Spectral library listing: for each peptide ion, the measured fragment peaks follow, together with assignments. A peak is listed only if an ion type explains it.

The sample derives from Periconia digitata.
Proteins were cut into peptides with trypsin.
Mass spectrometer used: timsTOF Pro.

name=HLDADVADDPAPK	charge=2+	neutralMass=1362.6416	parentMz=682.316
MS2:
412.252 0.087 <y4>; 437.206 0.016 <b4>; 673.316 0.016 <p-H2O 2+>; 673.815 0.037 <p-NH3 2+>
837.366 0.020 <b8>; 927.436 0.020 <y9>; 952.392 0.139 <b9>; 1113.495 0.048 <y11>
1120.481 0.028 <b11>; 1226.575 0.017 <y12>; 1363.631 1.000 <p>
//
Probability: 99%

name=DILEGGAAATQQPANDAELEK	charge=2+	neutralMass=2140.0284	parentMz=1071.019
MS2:
656.321 0.032 <b7>; 727.362 0.055 <b8>; 743.354 0.013 <y14 2+>; 798.393 0.055 <b9>
899.439 0.040 <b10>; 956.964 0.011 <y19 2+>; 986.469 0.142 <y9>; 1027.514 0.014 <b11>
1114.537 0.054 <y10>; 1155.571 0.044 <b12>; 1343.628 0.019 <y12>; 1414.663 0.015 <y13>
1485.712 0.013 <y14>; 1556.724 0.017 <y15>; 1623.750 0.014 <b17>; 1670.774 0.027 <y17>
1799.862 0.015 <y18>; 2141.029 1.000 <p>
//
Probability: 99%

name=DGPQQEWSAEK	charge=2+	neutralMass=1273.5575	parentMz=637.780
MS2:
226.118 0.030 <PQ internal>; 380.148 0.037 <b4-H2O>; 398.164 0.083 <b4>; 434.221 0.162 <y4>
503.226 0.041 <y8 2+>; 509.198 0.061 <b5-NH3>; 526.222 0.072 <b5>; 542.752 0.042 <y9-H2O 2+>
602.288 0.020 <y5-H2O>; 629.273 0.195 <p-NH3 2+>; 655.267 0.039 <b6>; 731.322 0.043 <y6-H2O>
749.340 0.490 <y6>; 859.386 0.064 <y7-H2O>; 877.400 0.476 <y7>; 928.364 0.038 <b8>
971.421 0.036 <a9>; 988.429 0.058 <y8-NH3>; 999.423 0.024 <b9>; 1005.458 0.161 <y8>
1102.511 1.000 <y9>; 1142.506 0.083 <y10-NH3>; 1159.522 0.262 <y10>
//
Probability: 99%